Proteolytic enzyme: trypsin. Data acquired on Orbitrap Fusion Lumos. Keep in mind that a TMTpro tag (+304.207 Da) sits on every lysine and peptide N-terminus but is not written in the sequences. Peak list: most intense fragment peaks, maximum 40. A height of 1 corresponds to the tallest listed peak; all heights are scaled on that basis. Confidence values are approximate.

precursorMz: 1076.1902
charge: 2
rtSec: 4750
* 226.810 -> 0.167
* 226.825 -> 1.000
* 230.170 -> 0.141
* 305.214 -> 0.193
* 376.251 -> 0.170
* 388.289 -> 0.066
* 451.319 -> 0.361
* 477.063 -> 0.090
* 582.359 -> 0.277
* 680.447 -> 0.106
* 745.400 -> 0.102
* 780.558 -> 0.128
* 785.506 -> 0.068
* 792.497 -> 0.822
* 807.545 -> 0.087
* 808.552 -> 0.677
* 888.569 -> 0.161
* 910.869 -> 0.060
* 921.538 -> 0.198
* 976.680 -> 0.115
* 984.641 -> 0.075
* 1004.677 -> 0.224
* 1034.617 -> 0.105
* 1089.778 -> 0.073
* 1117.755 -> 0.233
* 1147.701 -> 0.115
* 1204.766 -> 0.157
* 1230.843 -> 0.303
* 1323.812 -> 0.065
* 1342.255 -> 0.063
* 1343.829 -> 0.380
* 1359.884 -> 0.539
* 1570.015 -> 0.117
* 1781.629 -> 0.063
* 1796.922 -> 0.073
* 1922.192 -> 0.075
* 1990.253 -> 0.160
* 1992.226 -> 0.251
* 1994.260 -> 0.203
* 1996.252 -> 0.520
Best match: AKPVLLEPIMK [99%]
PTMs: only the fixed ones
Chemical formula: C82[13C]21H178N16[15N]6O23S
Explained intensity: 59%
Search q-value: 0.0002
Neutral mass: 2150.366 Da
Residues whose order the peaks leave open: P3-V4, P8-I9
Marked peaks: tag ion = 305.214, b1+ = 376.251, y1+ = 451.319, y2+ = 582.359, b7++ = 680.447, a2+ = 780.558, y4+ = 792.497, b2+ = 808.552, y10++ = 888.569, y5+ = 921.538, a4+ = 976.680, b4+ = 1004.677, y6+ = 1034.617, b5+ = 1117.755, y7+ = 1147.701, b6+ = 1230.843, y9+ = 1343.829, b7+ = 1359.884, b9+ = 1570.015